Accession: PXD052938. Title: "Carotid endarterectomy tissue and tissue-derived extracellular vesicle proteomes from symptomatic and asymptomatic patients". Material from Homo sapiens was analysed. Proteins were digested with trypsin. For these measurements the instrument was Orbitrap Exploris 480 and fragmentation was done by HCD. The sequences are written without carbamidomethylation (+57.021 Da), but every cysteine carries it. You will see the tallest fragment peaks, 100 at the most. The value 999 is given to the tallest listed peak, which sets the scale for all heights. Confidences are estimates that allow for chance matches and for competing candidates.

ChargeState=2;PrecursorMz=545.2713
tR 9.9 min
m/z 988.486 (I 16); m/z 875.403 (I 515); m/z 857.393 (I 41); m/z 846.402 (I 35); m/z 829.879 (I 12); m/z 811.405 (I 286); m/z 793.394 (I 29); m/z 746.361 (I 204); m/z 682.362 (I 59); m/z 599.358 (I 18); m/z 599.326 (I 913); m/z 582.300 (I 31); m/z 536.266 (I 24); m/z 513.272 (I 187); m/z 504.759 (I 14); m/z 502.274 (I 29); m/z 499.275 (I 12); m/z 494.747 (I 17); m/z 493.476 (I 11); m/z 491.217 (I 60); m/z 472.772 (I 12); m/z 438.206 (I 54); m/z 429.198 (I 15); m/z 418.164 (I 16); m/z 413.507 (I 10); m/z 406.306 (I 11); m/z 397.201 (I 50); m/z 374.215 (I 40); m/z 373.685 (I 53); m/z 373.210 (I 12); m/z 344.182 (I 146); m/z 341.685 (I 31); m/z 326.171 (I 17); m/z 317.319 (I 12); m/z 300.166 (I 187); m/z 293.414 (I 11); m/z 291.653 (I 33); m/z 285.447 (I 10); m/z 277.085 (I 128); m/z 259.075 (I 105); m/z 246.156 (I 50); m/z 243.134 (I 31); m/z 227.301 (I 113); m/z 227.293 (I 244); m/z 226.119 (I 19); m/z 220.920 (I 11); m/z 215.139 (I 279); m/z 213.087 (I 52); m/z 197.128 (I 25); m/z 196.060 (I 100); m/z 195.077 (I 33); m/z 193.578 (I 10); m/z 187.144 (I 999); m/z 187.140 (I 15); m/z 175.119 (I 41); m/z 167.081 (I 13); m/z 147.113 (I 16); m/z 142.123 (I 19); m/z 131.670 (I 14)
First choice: TIEM(+15.99)PQQAR 99%
Elemental formula: C44H76N14O16S | Monoisotopic mass: 1088.5284 Da | Precursor mass error: -0.4 ppm | Explained intensity: 84% | Bonds covered: 8 of 8 | Protein match: Phospholamban (PLN, P26678) | Organism: Homo sapiens
Peaks accounted for:
a2 187.144
y5 599.326
y7 875.403
y7-CH4SO 811.405
b2 215.139
y6 746.361
p-CH4SO²⁺ 513.272
y5²⁺ 300.166
b3 344.182
internal EM(+15.99) 277.085
internal EM(+15.99)-H2O 259.075
b4 491.217
y6-CH4SO 682.362
y7²⁺ 438.206
y6²⁺ 373.685
y2 246.156
y7-H2O 857.393
y1 175.119
y3 374.215
y5-NH3²⁺ 291.653
y5-NH3 582.300
y6-CH4SO²⁺ 341.685
internal IE 243.134
y4 502.274
b2-H2O 197.128
p-H2O²⁺ 536.266
internal PQ 226.119
b3-H2O 326.171
y8²⁺ 494.747
y8 988.486
y7-H2O²⁺ 429.198